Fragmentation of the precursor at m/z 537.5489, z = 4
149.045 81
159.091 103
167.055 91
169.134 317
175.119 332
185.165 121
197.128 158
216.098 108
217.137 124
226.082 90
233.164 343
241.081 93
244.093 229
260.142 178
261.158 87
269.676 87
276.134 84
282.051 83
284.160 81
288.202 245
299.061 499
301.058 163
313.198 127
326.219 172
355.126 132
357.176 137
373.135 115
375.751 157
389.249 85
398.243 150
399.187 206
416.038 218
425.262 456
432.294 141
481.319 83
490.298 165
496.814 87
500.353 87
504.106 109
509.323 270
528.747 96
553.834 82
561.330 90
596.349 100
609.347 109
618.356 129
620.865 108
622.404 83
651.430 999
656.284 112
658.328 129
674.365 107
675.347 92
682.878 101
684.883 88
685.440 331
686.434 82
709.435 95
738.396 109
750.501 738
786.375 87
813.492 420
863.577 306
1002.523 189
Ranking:
  GRVPVLSWIHPESQATITR, probability 90%
Chemical formula: C96H155N29O27
Matched intensity: 14%
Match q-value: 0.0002
Source protein: Phosphatidylinositol-3-phosphate phosphatase MTMR1 (MTMR1, Q13613)
Organism: Homo sapiens
Annotated peaks: [(159.09, "imm(W)"), (175.12, "y1"), (313.20, "b3"), (389.25, "y3"), (490.30, "y4"), (509.32, "b5"), (561.33, "y5"), (622.40, "b6"), (709.44, "b7"), (1002.52, "y9")]
Probably co-isolated: MKPVSDQEENELVILHLR [z=4] - b2 260.14, y2 288.20, y3 425.26, y5 651.43, y6 750.50, y7 863.58

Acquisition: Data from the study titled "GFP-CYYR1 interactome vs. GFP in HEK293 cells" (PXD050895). The sample comes from Homo sapiens. The sample: strain: HEK293; material: cell lysate; extract: GFP-Trap affinity pull-down. Proteolysis: trypsin. Acquired on Q Exactive HF-X with HCD.